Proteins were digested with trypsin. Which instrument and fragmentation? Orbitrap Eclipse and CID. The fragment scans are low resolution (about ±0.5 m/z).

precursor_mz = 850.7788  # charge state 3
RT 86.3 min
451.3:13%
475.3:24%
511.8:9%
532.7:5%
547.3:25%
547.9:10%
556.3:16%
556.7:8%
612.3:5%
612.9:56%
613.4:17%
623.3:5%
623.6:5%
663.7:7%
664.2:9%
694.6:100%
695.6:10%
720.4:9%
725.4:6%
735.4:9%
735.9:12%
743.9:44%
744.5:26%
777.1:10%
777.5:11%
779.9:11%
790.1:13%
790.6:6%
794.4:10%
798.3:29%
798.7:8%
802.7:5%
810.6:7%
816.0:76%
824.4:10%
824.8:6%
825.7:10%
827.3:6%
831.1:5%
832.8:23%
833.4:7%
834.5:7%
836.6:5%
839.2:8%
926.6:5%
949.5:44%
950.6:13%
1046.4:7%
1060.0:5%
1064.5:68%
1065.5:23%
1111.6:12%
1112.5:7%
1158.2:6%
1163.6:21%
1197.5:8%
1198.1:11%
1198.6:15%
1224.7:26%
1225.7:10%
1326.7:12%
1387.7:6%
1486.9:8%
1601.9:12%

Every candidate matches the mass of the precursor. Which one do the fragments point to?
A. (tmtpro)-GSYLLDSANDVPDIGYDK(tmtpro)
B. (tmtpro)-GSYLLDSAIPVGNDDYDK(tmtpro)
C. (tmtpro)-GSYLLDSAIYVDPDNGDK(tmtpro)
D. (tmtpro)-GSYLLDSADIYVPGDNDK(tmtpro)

C ((tmtpro)-GSYLLDSAIYVDPDNGDK(tmtpro)).

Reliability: 0.99
Ion assignments: 451.3 (y1); 623.3 (y3); 949.5 (y6); 475.3 (y6(2+)); 1064.5 (y7); 532.7 (y7(2+)); 1163.6 (y8); 1326.7 (y9); 664.2 (y9(2+)); 612.3 (b3); 725.4 (b4); 1111.6 (b8); 556.3 (b8(2+)); 1224.7 (b9); 612.9 (b9(2+)); 1387.7 (b10); 694.6 (b10(2+)); 1486.9 (b11); 743.9 (b11(2+)); 1601.9 (b12); 790.6 (y12-18(2+)); 810.6 (a5); 720.4 (y10(2+) or y4-17); 950.6 (y6+i); 1065.5 (y7+i); 1112.5 (b8+i); 1225.7 (b9+i)